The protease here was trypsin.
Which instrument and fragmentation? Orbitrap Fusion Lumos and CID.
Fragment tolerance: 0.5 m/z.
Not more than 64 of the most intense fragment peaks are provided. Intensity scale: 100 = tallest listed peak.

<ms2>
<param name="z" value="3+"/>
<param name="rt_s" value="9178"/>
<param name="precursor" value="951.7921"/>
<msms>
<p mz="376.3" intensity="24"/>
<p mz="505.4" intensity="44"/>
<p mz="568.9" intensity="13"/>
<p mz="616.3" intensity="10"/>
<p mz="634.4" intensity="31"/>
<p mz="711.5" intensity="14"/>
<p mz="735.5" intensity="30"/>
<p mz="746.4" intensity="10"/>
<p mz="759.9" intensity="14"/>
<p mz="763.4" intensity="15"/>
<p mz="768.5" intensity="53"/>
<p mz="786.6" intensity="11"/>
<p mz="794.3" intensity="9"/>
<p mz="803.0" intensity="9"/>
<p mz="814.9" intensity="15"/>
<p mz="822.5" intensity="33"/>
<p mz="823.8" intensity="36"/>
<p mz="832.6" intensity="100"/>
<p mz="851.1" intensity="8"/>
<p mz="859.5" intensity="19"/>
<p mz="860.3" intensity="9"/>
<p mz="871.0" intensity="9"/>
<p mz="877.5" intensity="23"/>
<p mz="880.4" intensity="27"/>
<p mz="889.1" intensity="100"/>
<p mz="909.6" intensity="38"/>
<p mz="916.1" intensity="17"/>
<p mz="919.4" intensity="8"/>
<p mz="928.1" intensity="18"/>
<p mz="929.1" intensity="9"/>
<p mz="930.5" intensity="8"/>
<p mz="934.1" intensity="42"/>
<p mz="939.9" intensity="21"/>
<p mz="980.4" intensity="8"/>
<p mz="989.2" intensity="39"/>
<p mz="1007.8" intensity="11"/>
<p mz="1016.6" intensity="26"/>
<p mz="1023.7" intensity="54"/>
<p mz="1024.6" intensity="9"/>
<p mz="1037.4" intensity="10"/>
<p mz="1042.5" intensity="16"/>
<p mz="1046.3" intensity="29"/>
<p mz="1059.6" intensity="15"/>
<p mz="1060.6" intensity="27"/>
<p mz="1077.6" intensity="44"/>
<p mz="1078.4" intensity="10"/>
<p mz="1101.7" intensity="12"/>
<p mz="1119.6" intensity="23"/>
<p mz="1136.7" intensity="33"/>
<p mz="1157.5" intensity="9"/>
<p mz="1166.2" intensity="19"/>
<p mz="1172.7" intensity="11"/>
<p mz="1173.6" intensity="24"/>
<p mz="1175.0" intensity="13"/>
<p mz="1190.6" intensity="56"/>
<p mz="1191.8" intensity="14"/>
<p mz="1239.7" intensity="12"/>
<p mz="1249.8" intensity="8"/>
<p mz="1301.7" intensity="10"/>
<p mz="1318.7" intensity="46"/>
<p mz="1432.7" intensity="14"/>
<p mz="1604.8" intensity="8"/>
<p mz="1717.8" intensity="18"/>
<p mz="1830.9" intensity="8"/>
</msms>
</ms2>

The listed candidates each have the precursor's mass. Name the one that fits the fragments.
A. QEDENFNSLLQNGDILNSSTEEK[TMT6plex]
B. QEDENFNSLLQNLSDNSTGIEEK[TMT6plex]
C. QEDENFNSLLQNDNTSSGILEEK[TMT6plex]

A, i.e. QEDENFNSLLQNGDILNSSTEEK[TMT6plex]. Per candidate, the matched b and y ions number 27 for A, 17 for B and 18 for C.

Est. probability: 99%
Peak annotations: 376.3 (y1+), 505.4 (y2+), 568.9 (y8++), 616.3 (b5+), 634.4 (y3+), 711.5 (y11++), 735.5 (y4+), 746.4 (b6-NH3+), 763.4 (b6+), 768.5 (y12++), 803.0 (b14++), 822.5 (y5+), 832.6 (y13++), 859.5 (b7-H2O+ or b15++), 877.5 (b7+), 889.1 (y14++), 909.6 (y6+), 916.1 (b16++), 989.2 (y16++), 1007.8 (b18-H2O++), 1016.6 (b18++), 1023.7 (y7+), 1024.6 (y7+ isotope), 1046.3 (y17++), 1059.6 (b9-H2O+), 1077.6 (b9+), 1078.4 (b9+ isotope), 1101.7 (b20-H2O++), 1119.6 (y18++ or y8-NH3+), 1136.7 (y8+), 1166.2 (b21-H2O++), 1172.7 (b10-H2O+), 1173.6 (b10-NH3+), 1175.0 (b21++), 1190.6 (b10+), 1191.8 (b10+ isotope), 1239.7 (b22++), 1249.8 (y9+), 1318.7 (b11+), 1432.7 (b12+), 1604.8 (b14+), 1717.8 (b15+), 1830.9 (b16+)